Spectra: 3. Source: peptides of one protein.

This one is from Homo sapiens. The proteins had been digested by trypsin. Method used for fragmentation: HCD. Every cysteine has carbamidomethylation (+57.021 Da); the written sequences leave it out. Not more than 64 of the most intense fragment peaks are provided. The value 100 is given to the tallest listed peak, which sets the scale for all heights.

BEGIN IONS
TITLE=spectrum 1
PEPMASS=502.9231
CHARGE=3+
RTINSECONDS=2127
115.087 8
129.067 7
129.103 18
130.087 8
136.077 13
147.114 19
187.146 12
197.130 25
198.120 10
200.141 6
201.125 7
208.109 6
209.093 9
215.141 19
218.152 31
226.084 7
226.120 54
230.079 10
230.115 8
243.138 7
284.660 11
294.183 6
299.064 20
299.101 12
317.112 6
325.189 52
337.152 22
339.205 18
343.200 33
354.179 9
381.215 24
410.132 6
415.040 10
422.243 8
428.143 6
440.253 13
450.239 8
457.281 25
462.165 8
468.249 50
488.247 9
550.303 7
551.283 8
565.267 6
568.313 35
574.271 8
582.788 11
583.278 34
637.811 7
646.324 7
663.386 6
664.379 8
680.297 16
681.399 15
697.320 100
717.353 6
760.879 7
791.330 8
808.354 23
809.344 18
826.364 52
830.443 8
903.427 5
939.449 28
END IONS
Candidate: LTQPQLENDSYAK (0.99)
Interpreted peaks: y6 at 697.320; internal QP at 226.120; y7 at 826.364; b3-18 at 325.189; y4 at 468.249; b5 at 568.313; y5 at 583.278; b3 at 343.200; y2 at 218.152; y8 at 939.449; b2-18 at 197.130; y3 at 381.215; y7-18 at 808.354; y1 at 147.114; b2 at 215.141; internal PQL at 339.205; y1-18 at 129.103; y7-17 at 809.344; y6-17 at 680.297; b6 at 681.399; imm. Y at 136.077; b4 at 440.253; internal NDS-18 at 299.101; a2 at 187.146; y10(2+) at 582.788; internal ND at 230.079; internal QPQ at 354.179; y1-17 at 130.087; internal TQ at 230.115; b5-17 at 551.283; b4-18 at 422.243; y4-18 at 450.239; y10-17(2+) at 574.271; y11-18(2+) at 637.811; internal LE at 243.138; b5-18 at 550.303; y2-17 at 201.125; y5-18 at 565.267; b6-18 at 663.386; y2-18 at 200.141; internal NDS at 317.112

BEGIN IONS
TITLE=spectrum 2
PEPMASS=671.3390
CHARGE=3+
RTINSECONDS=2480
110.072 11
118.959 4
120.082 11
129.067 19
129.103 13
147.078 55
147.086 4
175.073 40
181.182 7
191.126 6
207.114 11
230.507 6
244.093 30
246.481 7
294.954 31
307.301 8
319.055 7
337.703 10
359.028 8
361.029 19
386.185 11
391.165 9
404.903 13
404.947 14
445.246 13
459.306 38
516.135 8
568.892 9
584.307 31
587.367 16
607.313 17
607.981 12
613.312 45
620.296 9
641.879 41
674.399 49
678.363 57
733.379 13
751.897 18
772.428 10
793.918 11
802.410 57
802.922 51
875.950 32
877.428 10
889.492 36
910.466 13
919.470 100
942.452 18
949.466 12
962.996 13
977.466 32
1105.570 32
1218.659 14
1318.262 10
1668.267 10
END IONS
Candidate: SSSFTFHITDSQSQGVRK (0.99)
Interpreted peaks: y16(2+) at 919.470; y12(2+) at 678.363; y14(2+) at 802.410; a2 at 147.078; y6 at 674.399; y16(3+) at 613.312; b2 at 175.073; y4 at 459.306; y8 at 889.492; y10 at 1105.570; y15(2+) at 875.950; y15(3+) at 584.307; b3-18 at 244.093; y13(2+) at 751.897; y5 at 587.367; y11 at 1218.659; y8(2+) at 445.246; y17(2+) at 962.996; y1-18 at 129.103; y16-18(2+) at 910.466; imm. H at 110.072; imm. F at 120.082; internal TFH at 386.185; y6(2+) at 337.703; b4-18 at 391.165

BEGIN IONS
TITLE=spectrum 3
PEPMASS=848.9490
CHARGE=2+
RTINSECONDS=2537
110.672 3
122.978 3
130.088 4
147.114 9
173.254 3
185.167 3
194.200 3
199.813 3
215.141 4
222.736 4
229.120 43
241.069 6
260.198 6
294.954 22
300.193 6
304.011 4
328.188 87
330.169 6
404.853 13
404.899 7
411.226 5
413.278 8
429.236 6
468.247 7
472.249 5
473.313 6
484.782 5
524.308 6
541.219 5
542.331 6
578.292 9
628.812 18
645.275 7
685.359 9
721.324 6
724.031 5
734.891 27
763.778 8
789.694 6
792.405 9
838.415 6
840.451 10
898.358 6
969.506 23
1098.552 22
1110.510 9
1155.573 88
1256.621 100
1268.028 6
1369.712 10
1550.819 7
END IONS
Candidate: IDVITGEETEHNVLK (0.99)
Interpreted peaks: y11 at 1256.621; y10 at 1155.573; b3 at 328.188; b2 at 229.120; y13(2+) at 734.891; y8 at 969.506; y9 at 1098.552; y11(2+) at 628.812; y12 at 1369.712; y12(2+) at 685.359; y14(2+) at 792.405; y1 at 147.114; y10(2+) at 578.292; a3 at 300.193; y4 at 473.313; b5-18 at 524.308; internal DVIT at 429.236; y2 at 260.198; internal IT at 215.141; y1-17 at 130.088

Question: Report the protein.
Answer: Ran-binding protein 3-like (RANBP3L, Q86VV4).

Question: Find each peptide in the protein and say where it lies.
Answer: SSSFTFHITDSQSQGVRK (75-92), LTQPQLENDSYAK (228-240), IDVITGEETEHNVLK (287-301).

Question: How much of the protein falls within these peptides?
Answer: The peptides include 46 of the 465 residues of the protein (10%).